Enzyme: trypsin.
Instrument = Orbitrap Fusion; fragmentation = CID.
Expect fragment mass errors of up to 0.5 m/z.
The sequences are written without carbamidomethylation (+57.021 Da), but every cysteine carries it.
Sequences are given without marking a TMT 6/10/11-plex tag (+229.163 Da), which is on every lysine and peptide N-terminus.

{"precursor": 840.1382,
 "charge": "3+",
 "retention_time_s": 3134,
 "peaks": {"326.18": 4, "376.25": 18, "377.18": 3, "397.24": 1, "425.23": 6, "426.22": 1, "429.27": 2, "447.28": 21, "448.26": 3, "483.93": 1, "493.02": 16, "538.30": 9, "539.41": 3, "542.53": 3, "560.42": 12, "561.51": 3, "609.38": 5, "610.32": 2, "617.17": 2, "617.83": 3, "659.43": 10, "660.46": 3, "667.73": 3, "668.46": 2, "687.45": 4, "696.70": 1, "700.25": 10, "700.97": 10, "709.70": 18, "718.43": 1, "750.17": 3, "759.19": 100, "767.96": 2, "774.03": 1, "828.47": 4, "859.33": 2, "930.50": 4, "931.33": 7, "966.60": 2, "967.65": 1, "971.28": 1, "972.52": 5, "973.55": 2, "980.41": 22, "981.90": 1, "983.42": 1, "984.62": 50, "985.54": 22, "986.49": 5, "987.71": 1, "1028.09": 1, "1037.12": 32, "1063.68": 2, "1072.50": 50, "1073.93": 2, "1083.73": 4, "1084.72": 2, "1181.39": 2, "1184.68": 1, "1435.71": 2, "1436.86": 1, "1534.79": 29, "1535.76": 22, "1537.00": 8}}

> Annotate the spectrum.
y1 +K = 376.25, y2 +A = 447.28, y3 +L = 560.42, y4 +V = 659.43, y7 +PEV = 984.62, y7^2+ = 493.02, y8 +V = 1083.73, b7 = 972.52, b10^2+ +NM[Oxidation]T = 667.73, b11 +T = 1435.71, b12 +V = 1534.79, b15^2+ +PEV = 930.50, b16^2+ +V = 980.41, b18^2+ +LA = 1072.50, b12-H2O^2+ = 759.19, y1 iso1 = 377.18, y2 iso1 = 448.26, y3 iso1 = 561.51, y4 iso1 = 660.46, b7 iso1 = 973.55, y7 iso1 = 985.54, y8 iso1 = 1084.72, b11 iso1 = 1436.86, b12 iso1 = 1535.76

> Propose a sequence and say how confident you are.
TWGADVINM[Oxidation]TTVPEVVLAK (confident)

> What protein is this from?
S-methyl-5'-thioadenosine phosphorylase (MTAP, Q13126), residues 188 to 206.